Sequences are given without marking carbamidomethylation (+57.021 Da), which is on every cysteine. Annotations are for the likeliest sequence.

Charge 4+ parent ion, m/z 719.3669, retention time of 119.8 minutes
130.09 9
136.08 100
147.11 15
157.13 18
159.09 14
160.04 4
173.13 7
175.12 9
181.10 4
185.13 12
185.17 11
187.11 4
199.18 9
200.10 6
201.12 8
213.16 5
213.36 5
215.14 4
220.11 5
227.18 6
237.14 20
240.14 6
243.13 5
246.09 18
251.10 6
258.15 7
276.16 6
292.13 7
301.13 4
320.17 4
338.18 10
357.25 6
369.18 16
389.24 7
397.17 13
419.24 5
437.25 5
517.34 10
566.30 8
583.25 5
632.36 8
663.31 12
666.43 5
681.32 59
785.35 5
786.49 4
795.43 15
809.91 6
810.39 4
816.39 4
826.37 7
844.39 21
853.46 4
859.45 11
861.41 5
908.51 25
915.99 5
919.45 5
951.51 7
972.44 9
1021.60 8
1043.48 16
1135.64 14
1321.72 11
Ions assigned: no assignments
Matches: no reliable match
Observed mass: 2873.438 Da

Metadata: Material from Homo sapiens was analysed. Recorded for this sample: material: cells; treatment: in situ cross-linking with DSS; extract: anti-CCT antibody immunoprecipitation. The enzyme used for digestion was trypsin. Instrument: Q Exactive HF; fragmentation: HCD.